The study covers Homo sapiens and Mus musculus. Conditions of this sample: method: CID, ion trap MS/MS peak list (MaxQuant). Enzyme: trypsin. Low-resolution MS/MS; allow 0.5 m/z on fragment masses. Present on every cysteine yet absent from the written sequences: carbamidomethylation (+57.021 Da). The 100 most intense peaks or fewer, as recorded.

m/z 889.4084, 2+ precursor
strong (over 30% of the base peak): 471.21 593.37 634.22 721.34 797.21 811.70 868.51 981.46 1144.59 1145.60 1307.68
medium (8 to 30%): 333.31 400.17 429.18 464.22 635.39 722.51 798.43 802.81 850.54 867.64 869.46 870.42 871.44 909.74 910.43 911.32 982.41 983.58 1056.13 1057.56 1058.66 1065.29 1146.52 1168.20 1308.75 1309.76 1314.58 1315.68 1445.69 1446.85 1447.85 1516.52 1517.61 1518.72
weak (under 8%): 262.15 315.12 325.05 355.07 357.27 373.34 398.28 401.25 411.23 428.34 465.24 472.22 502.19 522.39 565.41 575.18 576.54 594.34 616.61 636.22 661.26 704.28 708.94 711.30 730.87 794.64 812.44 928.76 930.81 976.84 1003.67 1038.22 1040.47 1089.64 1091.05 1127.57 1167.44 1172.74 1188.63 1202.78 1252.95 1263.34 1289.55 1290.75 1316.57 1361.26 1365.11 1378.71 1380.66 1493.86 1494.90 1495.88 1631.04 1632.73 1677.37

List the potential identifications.
(carb)-LQDAYYIFQEMADK
Reliability: very likely

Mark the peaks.
ion	m/z
y2	262.15
y3-H2O	315.12
y3	333.31
b3	400.17
b3 13C	401.25
y4	464.22
y4 13C	465.24
b4	471.21
b4 13C	472.22
y5-H2O	575.18
y5	593.37
y5 13C	594.34
b5	634.22
b5 13C	635.39
y6-NH3	704.28
y6	721.34
y6 13C	722.51
b6	797.21
y13++	811.70
y7	868.51
y7 13C	869.46
b7	910.43
y8	981.46
y8 13C	982.41
b8-NH3	1040.47
b8	1057.56
b8 13C	1058.66
y9-NH3	1127.57
y9	1144.59
y9 13C	1145.60
b9-H2O	1167.44
y10-H2O	1289.55
y10	1307.68
y10 13C	1308.75
b10	1314.58
b10 13C	1315.68
y11	1378.71
b11	1445.69
b11 13C	1446.85
b12	1516.52
b12 13C	1517.61

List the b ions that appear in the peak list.
b3, b4, b5, b6, b7, b8, b10, b11 and b12.

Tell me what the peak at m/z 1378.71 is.
m/z 1378.71 is identified as y11, representing the last 11 residues (AYYIFQEMADK), charge 1+.